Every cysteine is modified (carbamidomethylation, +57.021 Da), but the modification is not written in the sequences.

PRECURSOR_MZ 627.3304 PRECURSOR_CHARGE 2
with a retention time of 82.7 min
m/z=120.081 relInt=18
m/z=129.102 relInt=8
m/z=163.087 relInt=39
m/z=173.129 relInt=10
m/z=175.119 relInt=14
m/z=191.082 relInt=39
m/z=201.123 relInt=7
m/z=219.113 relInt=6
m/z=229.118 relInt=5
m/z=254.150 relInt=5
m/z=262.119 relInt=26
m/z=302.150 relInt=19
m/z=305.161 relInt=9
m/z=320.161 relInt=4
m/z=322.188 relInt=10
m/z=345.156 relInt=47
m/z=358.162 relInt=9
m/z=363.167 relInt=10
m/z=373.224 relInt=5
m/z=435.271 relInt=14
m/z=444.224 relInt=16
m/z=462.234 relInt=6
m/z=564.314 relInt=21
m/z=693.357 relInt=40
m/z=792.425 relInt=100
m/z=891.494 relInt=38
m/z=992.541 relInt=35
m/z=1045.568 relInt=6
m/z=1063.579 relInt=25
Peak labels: 175.119 is y1, 322.188 is y2, 435.271 is y3, 564.314 is y4, 693.357 is y5, 792.425 is y6, 891.494 is y7, 992.541 is y8, 1063.579 is y9, 191.082 is b1, 262.119 is b2, 363.167 is b3, 462.234 is b4, 305.161 is y2-NH3, 1045.568 is y9-H2O, 345.156 is b3-H2O, 444.224 is b4-H2O, 163.087 is a1, 173.129 is int. TV-CO, 201.123 is int. TV, 229.118 is int. VE, 358.162 is int. VEE, 120.081 is immonium F
Candidate: (+43.01)-FATVVEELFR 99%
Modifications: carbamylation on the N-terminus; Bonds covered: 9 of 9; Protein: Apoptosis regulator Bcl-2 (BCL2, P10415); Position in protein: 130-139; Precursor neutral mass: 1252.646 Da; Order not fixed by the main ion series: none

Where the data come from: The analysed material came from Homo sapiens. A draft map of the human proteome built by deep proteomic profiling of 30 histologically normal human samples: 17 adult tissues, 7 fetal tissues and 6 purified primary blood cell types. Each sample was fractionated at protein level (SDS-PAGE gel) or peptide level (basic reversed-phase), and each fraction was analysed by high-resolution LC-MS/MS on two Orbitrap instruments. The sample: clinical group: histologically normal; time: adult; material: CD4+ T cells; extract: basic reversed-phase peptide fractionation; method: basic reversed-phase fractionation, LTQ Orbitrap Elite; fraction: 02. Protease used: trypsin. The peptide ions were fragmented by HCD.